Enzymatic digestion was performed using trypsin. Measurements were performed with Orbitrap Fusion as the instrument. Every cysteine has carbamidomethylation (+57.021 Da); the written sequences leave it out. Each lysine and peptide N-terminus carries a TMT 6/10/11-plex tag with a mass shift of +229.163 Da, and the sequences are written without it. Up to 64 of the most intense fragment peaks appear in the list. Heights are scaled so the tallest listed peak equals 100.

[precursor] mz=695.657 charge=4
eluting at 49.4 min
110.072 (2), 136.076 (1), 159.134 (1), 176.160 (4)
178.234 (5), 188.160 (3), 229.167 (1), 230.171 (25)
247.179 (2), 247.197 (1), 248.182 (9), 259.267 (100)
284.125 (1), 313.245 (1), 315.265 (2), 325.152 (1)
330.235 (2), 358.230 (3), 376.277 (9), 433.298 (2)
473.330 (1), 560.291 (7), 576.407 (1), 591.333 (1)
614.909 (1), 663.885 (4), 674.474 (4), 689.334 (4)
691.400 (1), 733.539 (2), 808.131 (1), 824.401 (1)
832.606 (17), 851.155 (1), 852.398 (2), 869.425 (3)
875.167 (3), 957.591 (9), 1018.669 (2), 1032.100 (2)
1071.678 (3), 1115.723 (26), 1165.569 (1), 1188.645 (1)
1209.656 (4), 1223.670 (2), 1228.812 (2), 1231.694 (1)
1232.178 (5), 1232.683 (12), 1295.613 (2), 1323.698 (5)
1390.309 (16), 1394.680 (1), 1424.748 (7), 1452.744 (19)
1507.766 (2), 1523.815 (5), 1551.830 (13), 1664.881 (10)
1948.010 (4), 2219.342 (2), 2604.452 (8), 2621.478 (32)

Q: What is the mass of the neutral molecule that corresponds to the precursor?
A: 2778.599 Da, found by subtracting 1.00728 from the m/z and multiplying the difference by 4.

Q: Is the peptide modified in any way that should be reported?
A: Modifications to report: none.

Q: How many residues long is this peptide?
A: The peptide has 16 residues.

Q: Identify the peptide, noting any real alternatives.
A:
- QSDEYKNEVLPADVKK	99%

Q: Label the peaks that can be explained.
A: immonium Y 136.076; cleaved tag 230.171; internal-PAD 284.125; a1 330.235; b1 358.230; y1 376.277; b3 560.291; y7^2+ 614.909; b4 689.334; precursor-NH3^4+ 691.400; y2 733.539; y15^3+ 808.131; a5 824.401; y3 832.606; b5 852.398; y5 1018.669; y6 1115.723; b6 1209.656; y7 1228.812; b7 1323.698; precursor^2+ 1390.309; a8 1424.748; b8 1452.744; b13 1948.010

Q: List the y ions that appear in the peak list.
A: y1, y2, y3, y5, y6, y7 and y15.

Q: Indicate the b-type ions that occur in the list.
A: b1, b3, b4, b5, b6, b7, b8 and b13.

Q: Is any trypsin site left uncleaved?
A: 2 missed, following K6 and K15.

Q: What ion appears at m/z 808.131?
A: For m/z 808.131, the assignment is y15^3+: the last 15 residues (SDEYKNEVLPADVKK), charge 3+.